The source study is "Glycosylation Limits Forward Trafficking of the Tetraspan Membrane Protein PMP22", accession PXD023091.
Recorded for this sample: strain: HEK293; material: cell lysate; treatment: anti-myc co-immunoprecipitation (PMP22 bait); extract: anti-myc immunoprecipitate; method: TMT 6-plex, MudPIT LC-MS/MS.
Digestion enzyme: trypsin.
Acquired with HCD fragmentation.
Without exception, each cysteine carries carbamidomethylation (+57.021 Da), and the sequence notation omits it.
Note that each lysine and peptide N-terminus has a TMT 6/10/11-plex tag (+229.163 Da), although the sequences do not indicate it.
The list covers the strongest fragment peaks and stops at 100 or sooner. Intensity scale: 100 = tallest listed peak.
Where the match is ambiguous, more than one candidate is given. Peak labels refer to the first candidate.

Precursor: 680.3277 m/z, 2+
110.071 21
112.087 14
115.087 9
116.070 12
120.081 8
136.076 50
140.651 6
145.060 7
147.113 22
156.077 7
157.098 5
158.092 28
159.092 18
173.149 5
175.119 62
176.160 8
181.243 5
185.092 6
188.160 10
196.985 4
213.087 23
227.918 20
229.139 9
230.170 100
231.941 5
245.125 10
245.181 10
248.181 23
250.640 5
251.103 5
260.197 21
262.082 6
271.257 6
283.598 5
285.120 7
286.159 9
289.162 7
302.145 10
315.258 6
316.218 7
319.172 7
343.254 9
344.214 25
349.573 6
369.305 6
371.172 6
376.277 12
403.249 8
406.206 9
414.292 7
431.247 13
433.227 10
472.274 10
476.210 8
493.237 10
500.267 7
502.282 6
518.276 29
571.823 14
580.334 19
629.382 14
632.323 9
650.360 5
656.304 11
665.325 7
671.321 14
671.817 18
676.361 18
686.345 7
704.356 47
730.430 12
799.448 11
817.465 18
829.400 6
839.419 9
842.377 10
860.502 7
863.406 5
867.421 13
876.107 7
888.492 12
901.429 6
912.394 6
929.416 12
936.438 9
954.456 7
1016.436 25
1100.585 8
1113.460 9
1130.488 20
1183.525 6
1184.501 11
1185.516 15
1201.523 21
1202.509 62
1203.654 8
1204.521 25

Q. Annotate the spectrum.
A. 175.119 (y(1)+); 319.172 (y(3)+); 406.206 (y(4)+); 493.237 (y(5)+); 656.304 (y(6)+); 842.377 (y(7)+); 929.416 (y(8)+); 1016.436 (y(9)+); 344.214 (b(1)+); 431.247 (b(2)+); 518.276 (b(3)+); 704.356 (b(4)+); 867.421 (b(5)+); 954.456 (b(6)+); 158.092 (y(1)-NH3+); 245.125 (y(2)-NH3+); 302.145 (y(3)-NH3+); 476.210 (y(5)-NH3+); 912.394 (y(8)-NH3+); 500.267 (b(3)-H2O+); 686.345 (b(4)-H2O+); 936.438 (b(6)-H2O+); 316.218 (a(1)+); 403.249 (a(2)+); 676.361 (a(4)+); 671.321 (prec-H2O++); 671.817 (prec-NH3++); 112.087 (imm(R-NH3)); 136.076 (imm(Y)); 159.092 (imm(W)); 230.170 (tag ion)

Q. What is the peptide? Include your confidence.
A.
- NSSWYSSGSR (99%)

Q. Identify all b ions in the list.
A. b1, b2, b3, b4, b5 and b6.

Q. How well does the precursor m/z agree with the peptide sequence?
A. m/z calculated: 680.3282. Resulting error: -0.7 ppm.

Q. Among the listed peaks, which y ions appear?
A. y1, y3, y4, y5, y6, y7, y8 and y9.

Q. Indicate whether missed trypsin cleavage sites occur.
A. Zero missed sites.